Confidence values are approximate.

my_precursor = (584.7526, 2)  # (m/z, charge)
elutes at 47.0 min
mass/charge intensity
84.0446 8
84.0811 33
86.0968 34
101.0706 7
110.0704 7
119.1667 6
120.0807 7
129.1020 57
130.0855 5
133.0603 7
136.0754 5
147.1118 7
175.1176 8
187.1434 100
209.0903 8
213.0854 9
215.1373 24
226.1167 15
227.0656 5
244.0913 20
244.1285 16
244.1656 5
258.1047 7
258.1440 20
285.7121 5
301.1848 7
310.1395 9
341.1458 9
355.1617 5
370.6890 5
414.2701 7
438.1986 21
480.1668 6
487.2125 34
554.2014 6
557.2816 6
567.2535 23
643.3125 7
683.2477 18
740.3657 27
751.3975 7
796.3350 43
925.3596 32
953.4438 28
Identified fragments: 84.04 -> imm(E-H2O) | 84.08 -> imm(K-NH3) | 86.10 -> imm(L/I) | 175.12 -> y1 | 226.12 -> b2-H2O | 244.13 -> b2 | 355.16 -> b3-H2O | 554.20 -> y4 | 683.25 -> y5 | 796.34 -> y6 | 925.36 -> y7
Call: DKELETC[+45.9877]ER
Certainty: 99%
Elemental formula: C45H77N13O19S2 | Calculated monoisotopic mass: 1167.4900 Da | Error: +0.5 ppm | Bond coverage: 5 of 8 | Protein's organism: Saccharomyces cerevisiae | Neutral mass: 1167.491 Da | Stretches of unproven order: D1-K2, T6-E8

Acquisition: The sample was prepared from Saccharomyces cerevisiae. Recorded for this sample: material: whole cell lysate, affinity pulldown eluate; medium: YPD; time: mid-exponential phase. Digested with trypsin. The spectra were recorded on Q Exactive.